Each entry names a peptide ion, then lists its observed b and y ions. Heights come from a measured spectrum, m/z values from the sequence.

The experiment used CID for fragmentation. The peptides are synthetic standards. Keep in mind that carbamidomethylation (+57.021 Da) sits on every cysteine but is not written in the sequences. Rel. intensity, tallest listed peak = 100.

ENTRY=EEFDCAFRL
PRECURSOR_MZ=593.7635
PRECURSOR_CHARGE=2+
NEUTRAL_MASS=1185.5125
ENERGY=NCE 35
|MZ|Abund|annotation|
|:-:|:-:|:-:|
|528.2162|100|b8++|
|288.2030|40|y2|
|435.2714|37|y3|
|506.3085|25|y4|
|666.3392|18|y5|
|464.7209|17|y7++|
|928.4346|12|y7|
|781.3661|12|y6|
|529.2422|11|y8++|
|899.3240|5|b7|
|406.1609|4|b3|
|259.0925|4|b2|
|521.1878|4|b4|
|1055.4250|2|b8|
|752.2556|2|b6|
|681.2184|2|b5|
|391.1867|2|y6++|
|333.6732|1|y5++|
|1057.4772|1|y8|

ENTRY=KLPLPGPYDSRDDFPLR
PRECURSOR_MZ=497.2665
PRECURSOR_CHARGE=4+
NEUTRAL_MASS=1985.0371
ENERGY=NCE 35
|MZ|Abund|annotation|
|:-:|:-:|:-:|
|460.8896|100|y11+++|
|512.2477|67|y13+++|
|452.3231|28|b4|
|719.3415|26|y12++|
|606.3973|23|b6|
|690.8307|21|y11++|
|582.2933|17|y15+++|
|560.7727|17|y9++|
|642.3044|16|y10++|
|485.5807|11|b13+++|
|503.2592|10|y8++|
|767.8679|9|y13++|
|303.7023|8|b6++|
|619.9880|7|y16+++|
|549.9424|5|y14+++|
|727.8674|5|b13++|
|385.2558|4|y3|
|433.7604|4|b8++|
|532.3242|4|y4|
|352.2287|3|b7++|
|275.1916|3|b5++|
|491.2738|3|b9++|
|647.3511|2|y5|
|428.5387|2|y10+++|
|534.6035|2|b14+++|
|339.2391|2|b3|
|242.1863|2|b2|
|288.2030|2|y2|
|175.1190|2|y1|
|801.4016|2|b14++|
|612.8404|2|b11++|
|566.9544|2|b15+++|
|447.2383|2|b12+++|
|534.7899|1|b10++|
|324.1792|1|y5++|
|266.6657|1|y4++|
|703.4501|1|b7|
|374.1842|1|y9+++|
|824.4099|1|y14++|
|866.5134|1|b8|
|762.3781|1|y6|
|849.9279|1|b15++|
|549.3759|1|b5|
|193.1315|1|y3++|
|906.4700|1|b16++|
|170.1232|1|b3++|
|1005.5112|1|y8|
|929.4783|1|y16++|

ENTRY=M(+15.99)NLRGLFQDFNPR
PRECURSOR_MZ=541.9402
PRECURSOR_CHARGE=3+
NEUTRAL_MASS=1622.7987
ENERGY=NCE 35
|MZ|Abund|annotation|
|:-:|:-:|:-:|
|648.3100|100|y5|
|533.2831|79|y4|
|488.7553|48|b8++|
|701.3763|47|b6|
|776.3686|44|y6|
|462.2221|30|y7++|
|386.2146|28|y3|
|848.4447|27|b7|
|681.8675|27|y11++|
|424.7260|26|b7++|
|272.1717|21|y2|
|625.3254|21|y10++|
|676.8244|19|b11++|
|388.6879|18|y6++|
|738.8890|16|y12++|
|531.2708|16|b4|
|923.4370|12|y7|
|351.1918|10|b6++|
|262.0856|8|b2|
|619.8030|8|b10++|
|375.1697|8|b3|
|518.7642|7|y8++|
|588.2922|5|b5|
|324.6586|5|y5++|
|725.3508|4|b12++|
|175.1190|4|y1|
|546.2687|3|b9++|
|1091.5303|3|b9|
|976.5033|3|b8|
|294.6497|3|b5++|
|266.1390|3|b4++|
|267.1452|2|y4++|
|547.2749|1|y9++|
|1093.5425|1|y9|
|1238.5986|1|b10|
|1036.5210|1|y8|
|1249.6437|1|y10|

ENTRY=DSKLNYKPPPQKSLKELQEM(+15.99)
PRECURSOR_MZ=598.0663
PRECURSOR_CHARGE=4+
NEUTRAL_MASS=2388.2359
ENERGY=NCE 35
|MZ|Abund|annotation|
|:-:|:-:|:-:|
|770.9056|100|y13++|
|742.3988|68|b13++|
|514.2728|28|y13+++|
|742.0706|25|b19+++|
|698.8828|23|b12++|
|699.0564|23|b18+++|
|722.3792|21|y12++|
|721.3515|17|b6|
|729.7329|16|y18+++|
|849.4465|12|b7|
|993.4921|11|y8|
|634.8353|9|b11++|
|561.2972|7|y9++|
|575.6613|7|b15+++|
|618.6755|7|b16+++|
|793.3760|6|y6|
|295.0958|6|y2|
|673.8528|6|y11++|
|649.3399|5|y16+++|
|906.4601|5|y7|
|522.2797|5|b9++|
|558.2882|5|b5|
|556.9711|5|y14+++|
|665.2811|4|y5|
|444.2453|4|b4|
|473.7533|4|b8++|
|425.2269|4|b7++|
|495.2683|4|b13+++|
|536.2385|3|y4|
|423.1544|3|y3|
|423.5593|3|b11+++|
|497.2497|2|y8++|
|758.7436|2|y19+++|
|481.9219|2|y12+++|
|834.9531|2|y14++|
|417.2201|2|y10+++|
|466.2576|2|b12+++|
|798.9409|1|b14++|
|927.5096|1|b16++|
|331.1612|1|b3|
|625.3265|1|y10++|
|1121.5870|1|y9|
|611.3256|1|y15+++|
|203.0663|1|b2|
|984.0516|1|b17++|
|946.4993|1|b8|
|862.9883|1|b15++|
|453.7337|1|y7++|
|348.5222|1|b9+++|
|916.4847|1|y15++|
|374.5339|1|y9+++|
|380.8731|1|b10+++|
|361.1794|1|b6++|
|1048.0809|1|b18++|
|1346.6985|1|y11|
|973.5062|1|y16++|
|1140.6047|1|b10|
|397.1917|1|y6++|
|316.1713|1|b8+++|
|1268.6633|1|b11|
|1043.5520|1|b9|
|1249.6456|1|y10|
|1137.6117|1|y19++|
|1396.7583|1|b12|
|1443.7512|1|y12|

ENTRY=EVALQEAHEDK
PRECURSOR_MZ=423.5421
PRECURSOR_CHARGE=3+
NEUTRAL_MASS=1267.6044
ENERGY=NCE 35
|MZ|Abund|annotation|
|:-:|:-:|:-:|
|428.6934|100|y7++|
|520.7540|60|y9++|
|485.2354|50|y8++|
|364.6641|49|y6++|
|599.2784|19|y5|
|300.1428|7|y5++|
|300.1554|7|b3|
|262.1397|5|y2|
|504.2433|3|b9++|
|391.1823|3|y3|
|147.1128|3|y1|
|528.2413|2|y4|
|264.6243|2|y4++|
|229.1183|2|b2|
|570.2882|1|y10++|
|541.2980|1|b5|
|728.3210|1|y6|
|670.3406|1|b6|
|196.0948|1|y3++|
|131.5735|1|y2++|
|856.3795|1|y7|